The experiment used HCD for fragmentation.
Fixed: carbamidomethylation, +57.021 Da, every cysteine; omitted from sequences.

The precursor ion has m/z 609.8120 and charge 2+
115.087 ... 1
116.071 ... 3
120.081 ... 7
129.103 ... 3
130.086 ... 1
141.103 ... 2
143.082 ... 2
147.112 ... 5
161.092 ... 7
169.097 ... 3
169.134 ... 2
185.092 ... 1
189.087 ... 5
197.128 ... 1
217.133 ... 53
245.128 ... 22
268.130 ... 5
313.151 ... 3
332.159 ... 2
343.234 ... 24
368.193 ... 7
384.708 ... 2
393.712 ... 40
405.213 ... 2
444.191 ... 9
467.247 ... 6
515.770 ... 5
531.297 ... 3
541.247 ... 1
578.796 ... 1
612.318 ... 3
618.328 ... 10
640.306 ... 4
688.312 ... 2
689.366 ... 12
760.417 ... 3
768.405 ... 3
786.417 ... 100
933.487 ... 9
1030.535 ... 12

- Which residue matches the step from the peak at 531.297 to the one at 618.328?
  Gap of 87.031 observed, consistent with residue mass 87.032 for serine (S).

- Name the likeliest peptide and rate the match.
  TSPFPASGMPVK, confident, 99%

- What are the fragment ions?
  786.417 is y8, 217.133 is PF-CO internal, 393.712 is y8++, 343.234 is y3, 245.128 is PF internal, 1030.535 is y10, 689.366 is y7, 618.328 is y6, 444.191 is PASGM internal, 933.487 is y9, 161.092 is a2, 120.081 is imm F, 467.247 is y9++, 268.130 is b3-H2O, 189.087 is b2, 147.112 is y1, 515.770 is y10++, 531.297 is y5, 169.097 is PA internal, 129.103 is y1-H2O, 313.151 is PASG internal, 768.405 is y8-H2O, 169.134 is PV-CO internal, 332.159 is SPF internal, 384.708 is y8-H2O++, 141.103 is PA-CO internal, 541.247 is PASGMP internal, 130.086 is y1-NH3, 185.092 is SP internal, 197.128 is PV internal

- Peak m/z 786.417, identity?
  It is y8 at m/z 786.417: the last 8 residues (PASGMPVK), charge 1+.

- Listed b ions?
  b2.

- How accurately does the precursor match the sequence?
  The deviation from the calculated m/z of 609.8130 is -1.6 ppm.

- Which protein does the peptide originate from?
  Collagen alpha-2(VIII) chain (COL8A2, P25067), residues 582 to 593.